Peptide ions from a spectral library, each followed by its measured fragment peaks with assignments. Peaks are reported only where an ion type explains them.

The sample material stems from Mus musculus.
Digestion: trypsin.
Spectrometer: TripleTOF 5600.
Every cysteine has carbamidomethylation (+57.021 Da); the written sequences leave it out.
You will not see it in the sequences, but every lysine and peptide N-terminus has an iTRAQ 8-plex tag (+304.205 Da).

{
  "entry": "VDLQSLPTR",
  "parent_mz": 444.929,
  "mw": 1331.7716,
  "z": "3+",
  "ions": [[101.072,3,"imm Q"],[112.087,3,"imm R-NH3"],[158.092,11,"y1-NH3"],[171.112,7,"int PT-CO"],[173.128,8,"int SL-CO"],[175.119,28,"y1"],[181.097,2,"int PT-H2O"],[183.113,2,"int SL-H2O"],[198.087,6,"int QS-H2O"],[199.107,7,"int PT"],[201.122,14,"int SL"],[216.099,2,"int QS"],[259.141,11,"y2-NH3"],[276.166,8,"y2"],[305.210,10,"tag ion"],[342.198,2,"y6-H2O 2+"],[355.207,3,"y3-H2O"],[356.193,29,"y3-NH3"],[373.221,53,"y3"],[376.283,6,"a1"],[404.279,32,"b1"],[469.276,2,"y4-NH3"],[486.306,12,"y4"],[519.307,100,"b2"],[555.323,3,"y5-H2O"],[573.336,53,"y5"],[604.397,3,"a3"],[632.395,11,"b3"],[683.377,3,"y6-H2O"],[684.370,13,"y6-NH3"],[701.393,12,"y6"],[760.448,3,"b4"],[829.476,2,"b5-H2O"],[847.479,2,"b5"]]
}
Conf.: confident

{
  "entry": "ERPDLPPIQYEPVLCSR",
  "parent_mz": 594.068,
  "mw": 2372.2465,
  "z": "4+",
  "ions": [[136.076,100,"imm Y"],[158.091,8,"y1-NH3"],[305.210,28,"tag ion"],[405.156,10,"y3-NH3"],[434.252,49,"b1"],[436.257,9,"int PPIQ"],[449.262,12,"b5-H2O 2+"],[535.263,18,"y4"],[617.304,9,"y5-NH3"],[634.332,12,"y5"],[675.888,9,"b9 2+"],[731.386,60,"y6"],[802.434,61,"b4"],[915.516,40,"b5"],[1012.571,42,"b6"],[1023.481,10,"y8"],[1109.619,21,"b7"],[1194.708,8,"a8"],[1222.692,15,"b8"]]
}
Conf.: confident

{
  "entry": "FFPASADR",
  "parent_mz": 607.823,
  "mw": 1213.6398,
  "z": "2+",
  "ions": [[112.086,2,"imm R-NH3"],[157.109,1,"y1-H2O"],[158.092,5,"y1-NH3"],[175.119,39,"y1"],[273.119,5,"y2-NH3"],[290.146,3,"y2"],[327.167,3,"int PASA"],[361.181,3,"y3"],[424.280,13,"a1"],[431.185,2,"y4-NH3"],[448.216,3,"y4"],[452.276,34,"b1"],[519.254,6,"y5"],[571.358,5,"a2"],[599.269,7,"y6-NH3"],[599.347,15,"b2"],[616.305,47,"y6"],[746.343,3,"y7-NH3"],[763.378,31,"y7"],[1040.538,6,"b7"],[1214.640,100,"parent"]]
}
Conf.: confident

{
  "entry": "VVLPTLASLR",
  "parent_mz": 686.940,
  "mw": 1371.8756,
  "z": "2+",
  "ions": [[175.118,24,"y1"],[288.203,5,"y2"],[305.208,17,"tag ion"],[376.286,9,"a1"],[404.280,42,"b1"],[475.362,5,"a2"],[503.345,28,"b2"],[616.424,15,"b3"],[740.437,6,"y7-NH3"],[757.449,19,"y7"],[870.543,26,"y8"],[969.605,59,"y9"],[1372.877,100,"parent"]]
}
Conf.: confident

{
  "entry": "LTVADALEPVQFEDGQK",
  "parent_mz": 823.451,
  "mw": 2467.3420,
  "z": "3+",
  "ions": [[169.135,53,"int PV-CO"],[187.072,7,"int AD"],[197.128,31,"int PV"],[301.115,6,"int DGQ"],[305.211,25,"tag ion"],[325.187,41,"int PVQ"],[390.297,6,"a1"],[418.291,54,"b1"],[451.315,52,"y1"],[501.332,25,"b2-H2O"],[519.340,42,"b2"],[562.347,7,"y2-NH3"],[590.422,7,"a3"],[600.393,7,"b3-H2O"],[618.389,12,"y3-H2O"],[618.414,46,"b3"],[636.388,18,"y3"],[689.451,26,"b4"],[751.428,19,"y4"],[804.482,100,"b5"],[847.523,6,"a6"],[857.508,6,"b6-H2O"],[862.455,6,"y5-H2O"],[875.514,91,"b6"],[880.482,18,"y5"],[988.592,43,"b7"],[1027.534,22,"y6"],[1117.633,54,"b8"],[1137.588,7,"y7-H2O"],[1138.565,8,"y7-NH3"],[1155.614,6,"y7"],[1313.743,6,"b10"],[1351.729,6,"y9"]]
}
Conf.: confident